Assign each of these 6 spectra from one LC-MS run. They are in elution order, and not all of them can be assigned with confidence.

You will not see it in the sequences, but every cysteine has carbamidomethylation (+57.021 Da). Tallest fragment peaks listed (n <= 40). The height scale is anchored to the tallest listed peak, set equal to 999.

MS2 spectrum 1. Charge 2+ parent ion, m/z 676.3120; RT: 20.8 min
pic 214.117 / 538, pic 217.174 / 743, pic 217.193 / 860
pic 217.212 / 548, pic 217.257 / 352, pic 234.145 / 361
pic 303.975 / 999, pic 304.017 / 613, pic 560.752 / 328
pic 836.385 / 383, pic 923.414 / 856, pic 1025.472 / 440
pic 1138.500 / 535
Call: VNNTSENEMVSK, probability 0.90
Mods: none; Protein's organism: Danio rerio; Measured neutral mass: 1350.609 Da; Order taken from the database: V1-N2, N3-T4, E6-V10, S11-K12
Annotated peaks: y2 234.15 | y7 836.39 | y8 923.41 | y10 1138.50 | b2 214.12 | y10-H2O²⁺ 560.75

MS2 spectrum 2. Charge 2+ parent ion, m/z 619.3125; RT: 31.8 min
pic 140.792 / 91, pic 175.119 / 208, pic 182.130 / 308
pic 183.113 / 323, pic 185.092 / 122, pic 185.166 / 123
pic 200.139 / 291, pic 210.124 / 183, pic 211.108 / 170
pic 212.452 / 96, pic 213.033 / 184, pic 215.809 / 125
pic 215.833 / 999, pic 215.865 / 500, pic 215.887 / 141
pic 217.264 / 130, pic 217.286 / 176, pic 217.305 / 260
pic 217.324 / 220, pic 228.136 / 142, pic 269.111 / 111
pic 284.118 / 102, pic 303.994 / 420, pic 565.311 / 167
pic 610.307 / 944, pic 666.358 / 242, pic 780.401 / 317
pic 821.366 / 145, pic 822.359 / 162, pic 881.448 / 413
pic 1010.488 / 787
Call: QVETNTYNIR, probability 0.99
Mods: none; Protein's organism: Danio rerio; Measured neutral mass: 1236.610 Da; Order taken from the database: Q1-V2, Y7-I9
Annotated peaks: y1 175.12 | y4 565.31 | y5 666.36 | y6 780.40 | y7 881.45 | y8 1010.49 | b2 228.14 | b2-H2O 210.12 | b2-NH3 211.11 | a2 200.14 | parent-H2O²⁺ 610.31

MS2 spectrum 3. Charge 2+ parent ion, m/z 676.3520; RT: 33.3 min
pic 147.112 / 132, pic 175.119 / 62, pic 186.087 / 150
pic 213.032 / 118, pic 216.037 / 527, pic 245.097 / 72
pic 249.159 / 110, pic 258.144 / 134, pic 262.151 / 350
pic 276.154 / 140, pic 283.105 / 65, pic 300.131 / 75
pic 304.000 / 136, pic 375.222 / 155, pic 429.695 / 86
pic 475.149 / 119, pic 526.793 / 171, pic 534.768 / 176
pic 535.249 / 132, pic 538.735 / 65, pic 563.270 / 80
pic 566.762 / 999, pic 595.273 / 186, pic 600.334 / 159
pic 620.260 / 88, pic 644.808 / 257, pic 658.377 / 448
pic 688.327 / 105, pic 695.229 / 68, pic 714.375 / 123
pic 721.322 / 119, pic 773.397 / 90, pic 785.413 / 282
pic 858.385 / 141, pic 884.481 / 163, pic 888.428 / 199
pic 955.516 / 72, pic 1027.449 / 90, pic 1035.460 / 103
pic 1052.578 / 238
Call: ANNPAVANPENIK, probability 0.99
Mods: none; Protein's organism: Danio rerio; Measured neutral mass: 1350.689 Da; Order taken from the database: A1-N2, P9-I12
Annotated peaks: y1 147.11 | y5 600.33 | y6 714.38 | y7 785.41 | y8 884.48 | y9 955.52 | y10 1052.58 | y10²⁺ 526.79 | b2 186.09 | b3 300.13 | b3-NH3 283.11

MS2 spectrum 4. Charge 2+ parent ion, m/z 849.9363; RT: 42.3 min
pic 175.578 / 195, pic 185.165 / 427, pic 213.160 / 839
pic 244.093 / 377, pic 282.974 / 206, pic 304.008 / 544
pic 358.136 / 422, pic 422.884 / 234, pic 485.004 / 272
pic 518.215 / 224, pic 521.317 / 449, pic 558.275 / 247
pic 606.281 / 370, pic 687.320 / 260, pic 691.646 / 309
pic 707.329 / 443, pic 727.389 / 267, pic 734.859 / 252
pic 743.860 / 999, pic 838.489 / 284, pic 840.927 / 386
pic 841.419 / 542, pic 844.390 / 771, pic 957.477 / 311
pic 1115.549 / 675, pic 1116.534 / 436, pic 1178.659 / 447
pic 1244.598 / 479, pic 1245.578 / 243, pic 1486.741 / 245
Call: IVLEEGTLHTTEGSGR, probability 0.99
Mods: none; Protein's organism: Danio rerio; Measured neutral mass: 1697.858 Da; Order taken from the database: I1-V2, G6-T7, T11-R16
Annotated peaks: y6 606.28 | y7 707.33 | y8 844.39 | y9 957.48 | y11 1115.55 | y11²⁺ 558.28 | y12 1244.60 | y13²⁺ 687.32 | y14²⁺ 743.86 | b2 213.16 | y14-H2O²⁺ 734.86 | a2 185.17 | parent-H2O²⁺ 840.93 | parent-NH3²⁺ 841.42

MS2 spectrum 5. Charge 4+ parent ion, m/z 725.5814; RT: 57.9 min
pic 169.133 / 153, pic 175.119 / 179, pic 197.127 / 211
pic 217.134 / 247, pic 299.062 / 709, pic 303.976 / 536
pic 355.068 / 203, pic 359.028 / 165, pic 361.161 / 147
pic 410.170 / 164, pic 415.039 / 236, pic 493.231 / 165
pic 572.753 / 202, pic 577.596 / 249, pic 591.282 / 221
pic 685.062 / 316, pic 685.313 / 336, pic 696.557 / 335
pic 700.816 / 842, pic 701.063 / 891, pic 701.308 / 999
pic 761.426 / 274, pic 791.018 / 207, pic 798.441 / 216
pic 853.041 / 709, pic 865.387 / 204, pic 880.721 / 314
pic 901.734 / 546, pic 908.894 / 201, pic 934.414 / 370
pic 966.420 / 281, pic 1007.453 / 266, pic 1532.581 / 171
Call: VPFDASTLHDSPAM[Oxidation]AAQHGMIDSGNGEK, probability 0.90
Mods: oxidation on M14; Protein's organism: Danio rerio; Measured neutral mass: 2898.296 Da; Order taken from the database: F3-H9, P12-Q17, G19-D22, S23-K28
Annotated peaks: y6 591.28 | y10 1007.45 | y11²⁺ 572.75 | y17²⁺ 865.39 | y18²⁺ 908.89 | y19²⁺ 966.42 | y26³⁺ 901.73 | y27⁴⁺ 700.82 | b2 197.13 | y19-CH4SO²⁺ 934.41 | a2 169.13 | y27⁴⁺ iso1 701.06 | y27⁴⁺ iso2 701.31

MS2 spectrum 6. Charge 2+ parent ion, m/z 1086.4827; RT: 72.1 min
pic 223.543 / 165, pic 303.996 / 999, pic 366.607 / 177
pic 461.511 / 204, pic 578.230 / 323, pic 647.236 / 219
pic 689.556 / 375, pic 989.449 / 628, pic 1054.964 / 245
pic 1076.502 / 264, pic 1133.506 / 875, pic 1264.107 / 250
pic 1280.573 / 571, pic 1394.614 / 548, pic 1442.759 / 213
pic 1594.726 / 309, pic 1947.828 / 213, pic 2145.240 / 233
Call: GMEM[Oxidation]LSINFGSPSAQEDSQK, probability 0.60; alternatively GM[Oxidation]EMLSINFGSPSAQEDSQK, probability 0.25
Protein's organism: Danio rerio; Measured neutral mass: 2170.951 Da
Annotated peaks, taking the likeliest candidate: y9 989.45 | y11 1133.51 | y13 1394.61 | y15 1594.73 | b5 578.23 | b12 1280.57

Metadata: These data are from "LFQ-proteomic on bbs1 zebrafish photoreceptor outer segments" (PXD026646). The biological material was derived from Danio rerio. Sample details: material: photoreceptor outer segments (retina); genotype: bbs1 knockout; time: adult, 5 months; extract: sucrose gradient enriched outer segments. Peptides were produced with trypsin as the protease. MS/MS on Q Exactive HF, fragmentation by HCD.